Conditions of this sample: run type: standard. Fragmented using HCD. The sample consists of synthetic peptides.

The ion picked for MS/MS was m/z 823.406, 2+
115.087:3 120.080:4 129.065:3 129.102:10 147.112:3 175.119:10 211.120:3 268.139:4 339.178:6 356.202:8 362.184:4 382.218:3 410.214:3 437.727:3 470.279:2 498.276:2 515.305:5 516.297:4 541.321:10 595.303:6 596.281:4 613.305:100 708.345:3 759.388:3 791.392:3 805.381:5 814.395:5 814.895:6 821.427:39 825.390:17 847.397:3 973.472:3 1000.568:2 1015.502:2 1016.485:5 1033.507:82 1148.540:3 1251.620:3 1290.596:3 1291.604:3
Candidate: AGARAADPDLGGSQFGR [0.90]
Mods: none
Calculated mass: 1644.7968 Da
Matched intensity: 83%
Backbone bonds with an ion: 7 of 16
Precursor neutral mass: 1644.797 Da
Ions assigned: 120.080 is immonium F, 129.065 is b2, 175.119 is y1, 339.178 is b4-NH3, 356.202 is b4, 362.184 is y3-NH3, 410.214 is b5-NH3, 498.276 is b6, 595.303 is b7-H2O, 596.281 is b7-NH3, 613.305 is b7, 708.345 is y7, 759.388 is y15^2+, 814.395 is p-H2O^2+, 814.895 is p-NH3^2+, 821.427 is y8, 825.390 is b9, 1015.502 is y10-H2O, 1016.485 is y10-NH3, 1033.507 is y10, 1148.540 is y11, 1290.596 is y13, 1291.604 is y13 isotope